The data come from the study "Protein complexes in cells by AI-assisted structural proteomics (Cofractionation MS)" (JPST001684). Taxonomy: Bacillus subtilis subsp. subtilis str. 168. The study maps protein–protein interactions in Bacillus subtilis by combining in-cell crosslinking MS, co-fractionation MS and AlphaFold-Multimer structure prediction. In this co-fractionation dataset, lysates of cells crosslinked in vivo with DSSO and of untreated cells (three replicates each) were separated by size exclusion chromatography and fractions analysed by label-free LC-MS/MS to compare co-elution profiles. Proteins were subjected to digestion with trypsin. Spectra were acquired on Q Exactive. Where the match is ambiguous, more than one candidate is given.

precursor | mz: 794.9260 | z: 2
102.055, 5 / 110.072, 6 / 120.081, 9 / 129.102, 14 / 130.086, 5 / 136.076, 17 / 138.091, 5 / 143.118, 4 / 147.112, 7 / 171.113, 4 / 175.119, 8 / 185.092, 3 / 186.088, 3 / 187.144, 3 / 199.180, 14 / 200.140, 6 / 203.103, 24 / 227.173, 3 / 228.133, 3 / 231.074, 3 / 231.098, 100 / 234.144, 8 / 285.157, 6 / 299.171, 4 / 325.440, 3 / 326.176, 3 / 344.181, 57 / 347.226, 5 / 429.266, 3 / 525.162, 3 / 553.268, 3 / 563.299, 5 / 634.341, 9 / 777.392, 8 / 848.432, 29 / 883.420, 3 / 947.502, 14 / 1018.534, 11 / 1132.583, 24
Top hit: TELINAVAE[+14.0157]ASELSK (probable, 90%)
Mods: methylation on E9 | Chemical formula: C68H117N17O26 | Share of listed intensity explained: 85% | Bonds covered: 12 of 14 | Organism: Bacillus subtilis | Measured neutral mass: 1587.837 Da
Interpreted peaks:
102.055, 5 = imm E / 110.072, 6 = unknown / 120.081, 9 = unknown / 129.102, 14 = y1-H2O / 130.086, 5 = y1-NH3 / 136.076, 17 = unknown / 138.091, 5 = unknown / 143.118, 4 = int. AV-CO / 147.112, 7 = y1 / 171.113, 4 = int. AV / 175.119, 8 = unknown / 185.092, 3 = unknown / 186.088, 3 = int. NA / 187.144, 3 = unknown / 199.180, 14 = int. LI-CO / 200.140, 6 = int. IN-CO / 203.103, 24 = a2 / 227.173, 3 = int. LI / 228.133, 3 = int. IN / 231.074, 3 = unknown / 231.098, 100 = b2 / 234.144, 8 = y2 / 285.157, 6 = int. NAV / 299.171, 4 = int. INA / 325.440, 3 = unknown / 326.176, 3 = b3-H2O / 344.181, 57 = b3 / 347.226, 5 = y3 / 429.266, 3 = unknown / 525.162, 3 = unknown / 553.268, 3 = unknown / 563.299, 5 = y5 / 634.341, 9 = y6 / 777.392, 8 = y7 / 848.432, 29 = y8 / 883.420, 3 = unknown / 947.502, 14 = y9 / 1018.534, 11 = y10 / 1132.583, 24 = y11